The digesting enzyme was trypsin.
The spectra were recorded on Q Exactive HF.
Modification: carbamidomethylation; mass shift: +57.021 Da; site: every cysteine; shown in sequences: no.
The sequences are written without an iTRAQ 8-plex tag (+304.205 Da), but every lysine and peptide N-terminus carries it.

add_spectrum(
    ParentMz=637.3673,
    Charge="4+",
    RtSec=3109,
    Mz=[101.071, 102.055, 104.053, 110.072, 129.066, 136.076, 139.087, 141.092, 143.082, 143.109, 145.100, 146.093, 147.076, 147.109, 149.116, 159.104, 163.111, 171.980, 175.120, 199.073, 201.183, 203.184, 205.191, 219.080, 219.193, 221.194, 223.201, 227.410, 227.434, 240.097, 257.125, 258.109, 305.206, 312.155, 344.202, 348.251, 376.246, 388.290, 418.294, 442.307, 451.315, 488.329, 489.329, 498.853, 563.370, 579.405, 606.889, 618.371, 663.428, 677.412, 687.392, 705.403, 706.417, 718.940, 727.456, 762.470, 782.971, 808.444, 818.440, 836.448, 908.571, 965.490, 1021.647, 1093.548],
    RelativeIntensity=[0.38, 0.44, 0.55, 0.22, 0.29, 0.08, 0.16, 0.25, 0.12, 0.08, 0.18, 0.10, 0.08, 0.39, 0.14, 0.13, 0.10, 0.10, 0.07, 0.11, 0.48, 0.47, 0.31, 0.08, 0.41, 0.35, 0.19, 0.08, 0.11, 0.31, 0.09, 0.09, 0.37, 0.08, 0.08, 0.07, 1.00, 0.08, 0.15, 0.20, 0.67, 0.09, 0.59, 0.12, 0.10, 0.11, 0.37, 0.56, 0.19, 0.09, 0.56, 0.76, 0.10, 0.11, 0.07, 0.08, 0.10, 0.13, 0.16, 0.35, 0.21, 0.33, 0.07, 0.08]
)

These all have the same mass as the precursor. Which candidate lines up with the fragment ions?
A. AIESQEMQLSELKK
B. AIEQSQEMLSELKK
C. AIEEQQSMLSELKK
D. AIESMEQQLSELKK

D

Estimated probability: 99%
Identified fragments: Imm-Q 101.07; Imm-E 102.06; Imm-M 104.05; int SM 219.08; int EQ-H2O 240.10; int EQ 258.11; a1 348.25; b1 376.25; y2^2 442.31; y1 451.32; b2 489.33; y3^2 498.85; y4^2 563.37; y5^2 606.89; b3 618.37; y6^2 663.43; a4 677.41; b4-H2O 687.39; b4 705.40; y7-NH3^2 718.94; y7^2 727.46; y8-NH3^2 782.97; a5 808.44; b5-H2O 818.44; b5 836.45; b6 965.49; b7 1093.55